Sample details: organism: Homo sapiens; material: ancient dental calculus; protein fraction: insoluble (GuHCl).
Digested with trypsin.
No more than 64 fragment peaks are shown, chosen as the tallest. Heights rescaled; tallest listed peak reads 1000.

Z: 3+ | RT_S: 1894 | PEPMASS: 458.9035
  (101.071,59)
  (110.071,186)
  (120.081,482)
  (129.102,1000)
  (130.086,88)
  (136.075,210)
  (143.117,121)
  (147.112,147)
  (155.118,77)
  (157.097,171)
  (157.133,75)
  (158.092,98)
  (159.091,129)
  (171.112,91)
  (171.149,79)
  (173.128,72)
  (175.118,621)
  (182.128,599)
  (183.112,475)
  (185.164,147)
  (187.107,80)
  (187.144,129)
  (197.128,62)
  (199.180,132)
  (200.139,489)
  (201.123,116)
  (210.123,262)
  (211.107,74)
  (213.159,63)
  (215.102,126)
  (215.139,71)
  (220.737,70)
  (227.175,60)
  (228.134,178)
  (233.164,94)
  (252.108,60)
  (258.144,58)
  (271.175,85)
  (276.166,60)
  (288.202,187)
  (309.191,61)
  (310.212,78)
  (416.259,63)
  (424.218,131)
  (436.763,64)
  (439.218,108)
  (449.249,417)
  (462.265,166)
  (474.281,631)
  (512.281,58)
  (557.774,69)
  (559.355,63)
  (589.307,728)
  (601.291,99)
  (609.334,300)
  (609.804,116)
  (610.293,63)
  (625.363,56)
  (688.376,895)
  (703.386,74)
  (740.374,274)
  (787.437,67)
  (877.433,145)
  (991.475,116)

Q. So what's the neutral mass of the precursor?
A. A neutral mass of 1373.689 Da follows from (m/z − 1.00728) × 3.

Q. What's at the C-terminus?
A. Arginine, written R.

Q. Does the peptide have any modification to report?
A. No modification to report.

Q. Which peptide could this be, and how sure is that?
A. GVNLNHMFSVTR (very strong)

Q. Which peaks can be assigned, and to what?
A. 110.071 is imm H, 120.081 is imm F, 129.102 is a2, 157.097 is b2, 158.092 is y1-NH3, 175.118 is y1, 276.166 is y2, 439.218 is y7^2+, 462.265 is y4, 601.291 is y10-NH3^2+, 609.334 is y5, 609.804 is y10^2+, 740.374 is y6, 877.433 is y7, 991.475 is y8

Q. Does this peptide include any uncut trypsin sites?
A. None.

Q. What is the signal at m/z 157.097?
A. m/z 157.097 = b2; the first 2 residues (GV), charge 1+.